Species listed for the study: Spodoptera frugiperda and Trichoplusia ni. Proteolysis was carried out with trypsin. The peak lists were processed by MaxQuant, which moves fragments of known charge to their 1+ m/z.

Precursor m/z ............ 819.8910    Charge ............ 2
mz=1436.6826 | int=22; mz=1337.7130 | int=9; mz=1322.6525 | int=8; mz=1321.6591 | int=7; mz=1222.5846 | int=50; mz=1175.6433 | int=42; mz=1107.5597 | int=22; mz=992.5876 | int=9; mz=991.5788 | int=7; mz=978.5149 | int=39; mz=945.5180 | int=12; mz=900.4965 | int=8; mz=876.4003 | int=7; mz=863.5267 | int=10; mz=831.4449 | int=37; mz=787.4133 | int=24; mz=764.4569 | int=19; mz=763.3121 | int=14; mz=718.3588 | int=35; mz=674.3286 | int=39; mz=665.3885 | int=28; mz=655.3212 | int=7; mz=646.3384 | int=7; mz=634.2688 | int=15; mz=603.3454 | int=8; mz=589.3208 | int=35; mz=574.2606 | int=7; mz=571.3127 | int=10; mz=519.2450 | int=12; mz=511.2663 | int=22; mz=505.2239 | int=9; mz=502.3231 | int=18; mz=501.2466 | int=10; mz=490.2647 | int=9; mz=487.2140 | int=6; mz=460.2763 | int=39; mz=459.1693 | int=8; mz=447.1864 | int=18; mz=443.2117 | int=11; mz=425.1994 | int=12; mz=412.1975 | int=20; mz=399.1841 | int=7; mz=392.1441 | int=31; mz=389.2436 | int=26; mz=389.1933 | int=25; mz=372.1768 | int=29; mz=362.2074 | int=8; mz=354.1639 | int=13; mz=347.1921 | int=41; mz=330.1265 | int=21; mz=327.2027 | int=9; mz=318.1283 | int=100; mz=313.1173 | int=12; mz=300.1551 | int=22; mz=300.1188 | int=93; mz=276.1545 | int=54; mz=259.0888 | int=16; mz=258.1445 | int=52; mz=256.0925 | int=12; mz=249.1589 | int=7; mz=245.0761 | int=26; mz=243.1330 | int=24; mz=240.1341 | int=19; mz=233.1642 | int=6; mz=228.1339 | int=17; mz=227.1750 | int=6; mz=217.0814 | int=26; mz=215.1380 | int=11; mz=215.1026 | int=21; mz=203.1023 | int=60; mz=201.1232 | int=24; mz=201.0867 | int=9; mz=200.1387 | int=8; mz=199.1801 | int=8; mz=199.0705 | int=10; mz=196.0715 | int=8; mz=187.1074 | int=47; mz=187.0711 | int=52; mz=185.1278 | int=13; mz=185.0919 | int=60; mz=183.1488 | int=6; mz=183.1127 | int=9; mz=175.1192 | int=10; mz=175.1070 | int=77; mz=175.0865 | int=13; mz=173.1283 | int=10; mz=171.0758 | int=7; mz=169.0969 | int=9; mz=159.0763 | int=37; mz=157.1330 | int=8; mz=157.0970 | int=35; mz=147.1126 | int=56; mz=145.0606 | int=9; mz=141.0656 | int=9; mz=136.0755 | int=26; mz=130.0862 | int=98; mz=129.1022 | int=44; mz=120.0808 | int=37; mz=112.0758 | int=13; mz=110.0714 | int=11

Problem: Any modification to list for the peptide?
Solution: The answer is no.

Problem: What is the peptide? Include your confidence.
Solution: TTDVDEFLEELAEK
ID confidence: 99%

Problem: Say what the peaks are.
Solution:
| m/z | ion |
|---|---|
| 318.1283 | b3 |
| 130.0862 | y1-NH3 |
| 300.1188 | b3-H2O |
| 175.1070 | a2 |
| 203.1023 | b2 |
| 185.0919 | b2-H2O |
| 147.1126 | y1 |
| 276.1545 | y2 |
| 258.1445 | y2-H2O |
| 1222.5846 | y10 |
| 187.1074 | DV-CO internal |
| 129.1022 | y1-H2O |
| 347.1921 | y3 |
| 460.2763 | y4 |
| 978.5149 | y8 |
| 120.0808 | F immonium |
| 831.4449 | y7 |
| 718.3588 | y6 |
| 589.3208 | y5 |
| 392.1441 | DEF internal |
| 372.1768 | LEE internal |
| 245.0761 | DE internal |
| 217.0814 | TD internal |
| 243.1330 | LE internal |
| 1107.5597 | y9 |
| 1436.6826 | y12 |
| 330.1265 | DVD internal |
| 215.1026 | DV internal |
| 354.1639 | LEE-H2O internal |
| 185.1278 | LA internal |
| 519.2450 | EFLE internal |
| 215.1380 | LE-CO internal |
| 443.2117 | EELA internal |
| 571.3127 | y5-H2O |
| 199.0705 | TD-H2O internal |
| 201.0867 | AE internal |
| 157.1330 | LA-CO internal |
| 459.1693 | DVDE internal |
| 1322.6525 | y11 13C |
| 399.1841 | b4-H2O |
| 1321.6591 | y11 |

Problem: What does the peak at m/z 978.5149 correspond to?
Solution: The signal at m/z 978.5149 is annotated y8: the last 8 residues (FLEELAEK), charge 1+.